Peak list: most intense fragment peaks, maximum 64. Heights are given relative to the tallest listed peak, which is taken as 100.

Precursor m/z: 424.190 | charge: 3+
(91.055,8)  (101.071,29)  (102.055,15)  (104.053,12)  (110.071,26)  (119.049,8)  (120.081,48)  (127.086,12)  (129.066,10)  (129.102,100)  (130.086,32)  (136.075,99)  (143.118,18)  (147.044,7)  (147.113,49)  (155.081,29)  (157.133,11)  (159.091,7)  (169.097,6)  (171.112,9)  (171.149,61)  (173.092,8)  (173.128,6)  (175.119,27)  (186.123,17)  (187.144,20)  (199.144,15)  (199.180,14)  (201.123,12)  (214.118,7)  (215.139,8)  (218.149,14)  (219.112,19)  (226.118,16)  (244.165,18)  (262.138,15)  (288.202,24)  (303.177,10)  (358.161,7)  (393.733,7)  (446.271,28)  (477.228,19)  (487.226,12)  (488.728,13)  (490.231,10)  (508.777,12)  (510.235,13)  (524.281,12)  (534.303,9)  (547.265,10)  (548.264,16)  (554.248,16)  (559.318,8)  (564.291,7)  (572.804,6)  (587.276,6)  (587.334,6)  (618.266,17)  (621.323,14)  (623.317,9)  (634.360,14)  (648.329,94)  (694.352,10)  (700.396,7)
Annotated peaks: 129.102 = y1-H2O, 136.075 = Imm-Y, 147.113 = y1, 130.086 = y1-NH3, 554.248 = y9²⁺, 262.138 = y2, 488.728 = y8²⁺, 104.053 = Imm-M, 487.226 = internal-DRTN, 490.231 = y4
Ranking:
1. YMDRTNPMDK - 99%
Modified residues: none
Formula: C52H83N15O18S2
Monoisotopic mass: 1269.5482 Da
Bonds covered: 5 of 9
Protein: Sterol carrier protein 2 (SCP2, A0A671V0N2)
Stretches of unproven order: D3-N6, P7-M8

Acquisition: Species: Sparus aurata. Experimental condition: material: liver; trial: overcrowding; time: 54 days. The peptides result from digestion with trypsin. The data come from Q Exactive.